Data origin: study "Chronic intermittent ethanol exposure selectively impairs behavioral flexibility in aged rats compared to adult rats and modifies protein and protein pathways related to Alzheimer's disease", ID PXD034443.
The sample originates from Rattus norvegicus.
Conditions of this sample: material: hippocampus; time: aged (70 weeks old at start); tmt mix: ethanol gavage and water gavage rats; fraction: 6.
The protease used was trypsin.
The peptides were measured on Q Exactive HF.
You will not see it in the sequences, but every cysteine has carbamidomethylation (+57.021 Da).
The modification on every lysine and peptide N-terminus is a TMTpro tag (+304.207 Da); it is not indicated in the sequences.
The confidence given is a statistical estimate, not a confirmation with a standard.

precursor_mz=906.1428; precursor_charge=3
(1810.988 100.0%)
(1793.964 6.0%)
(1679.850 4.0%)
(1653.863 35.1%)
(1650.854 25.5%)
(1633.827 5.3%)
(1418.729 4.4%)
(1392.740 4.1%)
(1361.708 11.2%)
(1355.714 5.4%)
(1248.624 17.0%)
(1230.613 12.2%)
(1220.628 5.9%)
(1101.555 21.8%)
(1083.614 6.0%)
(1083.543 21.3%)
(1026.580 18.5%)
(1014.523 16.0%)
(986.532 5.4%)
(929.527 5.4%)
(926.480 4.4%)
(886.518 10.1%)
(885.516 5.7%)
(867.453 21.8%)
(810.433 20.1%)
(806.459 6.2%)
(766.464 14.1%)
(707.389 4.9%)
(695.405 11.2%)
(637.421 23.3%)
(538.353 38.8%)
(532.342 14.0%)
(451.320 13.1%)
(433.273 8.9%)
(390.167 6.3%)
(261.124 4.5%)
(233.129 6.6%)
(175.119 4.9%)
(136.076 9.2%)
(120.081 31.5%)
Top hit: QVYDGFSFIGNTGPYEVSK (firm)
Modifications: only the fixed ones | Molecular formula: C113[13C]14H188N24[15N]4O37 | Backbone bonds with an ion: 17 of 18 | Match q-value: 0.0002 | Organism: Rattus norvegicus | Observed mass: 2715.407 Da | Residues whose order the peaks leave open: N11-T12
Fragment annotation: immonium F 120.08 | immonium Y 136.08 | PY-28 internal 233.13 | PY internal 261.12 | PYE internal 390.17 | b1 433.27 | y1 451.32 | b2 532.34 | y2 538.35 | y3 637.42 | b3 695.41 | y4 766.46 | b4 810.43 | b5 867.45 | y5 929.53 | a6 986.53 | b6 1014.52 | y6 1026.58 | b7-18 1083.54 | b7 1101.56 | a8 1220.63 | b8-18 1230.61 | b8 1248.62 | y10 1355.71 | b9 1361.71 | b10 1418.73 | b12 1633.83